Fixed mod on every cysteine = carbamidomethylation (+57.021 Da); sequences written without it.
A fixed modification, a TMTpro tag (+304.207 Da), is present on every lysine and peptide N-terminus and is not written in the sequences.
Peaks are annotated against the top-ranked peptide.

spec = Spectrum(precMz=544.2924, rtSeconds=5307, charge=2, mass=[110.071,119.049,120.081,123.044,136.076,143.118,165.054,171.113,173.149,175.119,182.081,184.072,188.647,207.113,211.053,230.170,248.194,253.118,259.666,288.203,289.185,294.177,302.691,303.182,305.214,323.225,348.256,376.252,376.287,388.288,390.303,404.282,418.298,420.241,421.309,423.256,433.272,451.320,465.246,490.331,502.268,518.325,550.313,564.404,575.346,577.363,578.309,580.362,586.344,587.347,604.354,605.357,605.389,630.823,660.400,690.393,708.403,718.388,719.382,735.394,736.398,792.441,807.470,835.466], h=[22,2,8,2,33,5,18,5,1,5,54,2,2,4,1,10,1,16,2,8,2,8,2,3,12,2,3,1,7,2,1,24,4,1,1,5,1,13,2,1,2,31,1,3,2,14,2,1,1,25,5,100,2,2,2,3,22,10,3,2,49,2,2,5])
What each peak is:
182.08 y1
253.12 y2
404.28 b1
518.33 b2
605.36 b3
736.40 b4
835.47 b5
587.35 b3-18
718.39 b4-18
376.29 a1
490.33 a2
577.36 a3
708.40 a4
807.47 a5
143.12 internal-VA-28
171.11 internal-VA
136.08 imm Y
305.21 tag ion
Shortlist:
#1 VNSMVAY - very high, 99%
Monoisotopic mass: 1086.5704 Da
Mass error: -0.2 ppm
Explained intensity: 70%
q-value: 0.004

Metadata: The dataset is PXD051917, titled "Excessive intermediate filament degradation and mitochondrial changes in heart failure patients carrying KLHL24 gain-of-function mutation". The biological material was derived from Homo sapiens. Protease: trypsin. Peptides were fragmented with HCD and the spectra were recorded on Orbitrap Exploris 480.